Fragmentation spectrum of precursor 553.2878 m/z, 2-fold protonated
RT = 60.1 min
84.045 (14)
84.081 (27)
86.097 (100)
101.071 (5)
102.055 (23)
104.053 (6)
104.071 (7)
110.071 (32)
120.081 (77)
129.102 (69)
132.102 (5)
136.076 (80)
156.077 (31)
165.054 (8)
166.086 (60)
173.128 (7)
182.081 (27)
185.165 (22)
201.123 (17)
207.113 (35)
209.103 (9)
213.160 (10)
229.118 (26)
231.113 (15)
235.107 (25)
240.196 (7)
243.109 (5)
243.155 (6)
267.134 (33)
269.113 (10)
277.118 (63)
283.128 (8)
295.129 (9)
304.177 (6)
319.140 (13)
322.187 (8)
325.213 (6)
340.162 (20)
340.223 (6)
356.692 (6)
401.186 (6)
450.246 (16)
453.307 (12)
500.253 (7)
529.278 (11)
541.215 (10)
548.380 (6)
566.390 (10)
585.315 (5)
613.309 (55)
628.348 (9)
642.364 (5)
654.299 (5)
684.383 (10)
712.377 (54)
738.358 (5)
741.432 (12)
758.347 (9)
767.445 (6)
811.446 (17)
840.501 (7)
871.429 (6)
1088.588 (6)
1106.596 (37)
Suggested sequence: HAIQYVVEF - very strong
Formula: C53H76N12O14
Theoretical neutral mass: 1104.5604 Da
Intensity explained: 55%
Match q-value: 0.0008
Neutral mass: 1104.561 Da
Ions assigned: 84.045 E-H2O immonium | 86.097 L/I immonium | 101.071 Q immonium | 102.055 E immonium | 110.071 H immonium | 120.081 F immonium | 136.076 Y immonium | 166.086 y1 | 201.123 internal-VE-CO | 209.103 b2 | 229.118 internal-VE | 277.118 y2-H2O | 295.129 y2 | 304.177 b3-H2O | 322.187 b3 | 356.692 b6²⁺ | 450.246 b4 | 585.315 a5 | 613.309 b5 | 684.383 a6 | 712.377 b6 | 811.446 b7

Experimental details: Species in the dataset: Homo sapiens and Human immunodeficiency virus 1. The sample: strain: CD4.221-C*12:02; material: B lymphoblastoid cells; treatment: HIV-1 NL4-3 PolV472A infection; genotype: virus Pol V472A mutant; time: 3 days post infection; extract: HLA class I peptides (W6/32 immunoprecipitation); fraction: odd fraction pool. Undigested sample; no protease applied. MS used: Q Exactive HF.